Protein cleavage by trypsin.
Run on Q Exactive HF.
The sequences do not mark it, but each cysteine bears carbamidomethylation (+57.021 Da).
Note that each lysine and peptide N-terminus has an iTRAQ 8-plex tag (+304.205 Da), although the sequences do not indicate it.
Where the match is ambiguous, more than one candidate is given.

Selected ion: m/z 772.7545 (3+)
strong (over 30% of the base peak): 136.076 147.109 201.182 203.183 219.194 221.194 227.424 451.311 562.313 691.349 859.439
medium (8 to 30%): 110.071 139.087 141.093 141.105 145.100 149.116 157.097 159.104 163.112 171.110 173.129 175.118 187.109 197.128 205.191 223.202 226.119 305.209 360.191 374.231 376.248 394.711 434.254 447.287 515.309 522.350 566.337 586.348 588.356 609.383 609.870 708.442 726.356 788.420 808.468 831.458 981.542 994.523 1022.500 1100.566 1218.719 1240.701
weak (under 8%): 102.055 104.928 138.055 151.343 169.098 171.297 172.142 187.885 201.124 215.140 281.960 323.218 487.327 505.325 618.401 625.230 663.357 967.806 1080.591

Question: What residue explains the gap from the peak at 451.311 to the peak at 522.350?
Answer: Here the gap is 71.039, a match for alanine (A) with its residue mass of 71.037.

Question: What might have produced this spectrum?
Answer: AADEPAYLTVGTDVSAK (0.99)

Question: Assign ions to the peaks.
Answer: 451.311 y1, 522.350 y2, 609.383 y3, 708.442 y4, 981.542 y7, 376.248 b1, 447.287 b2, 562.313 b3, 691.349 b4, 859.439 b6, 1022.500 b7, 505.325 y2-NH3, 663.357 a4, 102.055 imm(E), 136.076 imm(Y), 305.209 tag ion

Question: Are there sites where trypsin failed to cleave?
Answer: No, none.

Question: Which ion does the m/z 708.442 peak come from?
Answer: m/z 708.442: y4, the last 4 residues (VSAK), charge 1+.